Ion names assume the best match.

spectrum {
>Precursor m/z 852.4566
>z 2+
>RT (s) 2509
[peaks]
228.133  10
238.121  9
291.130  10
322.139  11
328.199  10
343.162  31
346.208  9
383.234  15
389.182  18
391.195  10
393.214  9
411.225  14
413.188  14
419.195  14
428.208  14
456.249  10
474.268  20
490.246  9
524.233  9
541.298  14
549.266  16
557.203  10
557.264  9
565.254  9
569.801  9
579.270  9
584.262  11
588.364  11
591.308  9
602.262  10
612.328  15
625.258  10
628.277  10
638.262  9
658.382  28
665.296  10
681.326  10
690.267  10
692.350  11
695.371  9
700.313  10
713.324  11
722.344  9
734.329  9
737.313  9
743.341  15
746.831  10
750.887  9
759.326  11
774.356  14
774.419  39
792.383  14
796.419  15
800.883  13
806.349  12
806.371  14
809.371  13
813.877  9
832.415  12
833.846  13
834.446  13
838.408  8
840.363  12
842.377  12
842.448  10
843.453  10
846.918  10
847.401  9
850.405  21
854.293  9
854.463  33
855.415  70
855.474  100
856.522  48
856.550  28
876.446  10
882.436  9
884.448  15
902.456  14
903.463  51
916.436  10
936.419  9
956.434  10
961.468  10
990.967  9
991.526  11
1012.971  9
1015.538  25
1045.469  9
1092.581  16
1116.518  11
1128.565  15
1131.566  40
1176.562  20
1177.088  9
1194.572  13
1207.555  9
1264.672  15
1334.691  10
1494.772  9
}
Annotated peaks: 383.234: y3 +HVK; 991.526: y8; 1092.581: y9 +T; 1264.672: y11 +TA; 541.298: b6; 612.328: b7 +A; 695.371: b8-H2O; 843.453: parent-H2O++
Top candidate: LPSAATATGFYQLHVK - 90%
Elemental formula: C79H122N20O22 | Share of listed intensity explained: 7%

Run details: The biological source of the sample is Arabidopsis thaliana. Experimental condition: extract: IgG bead affinity purification, in-gel tryptic digest. Digestion: trypsin. Acquisition instrument: maXis.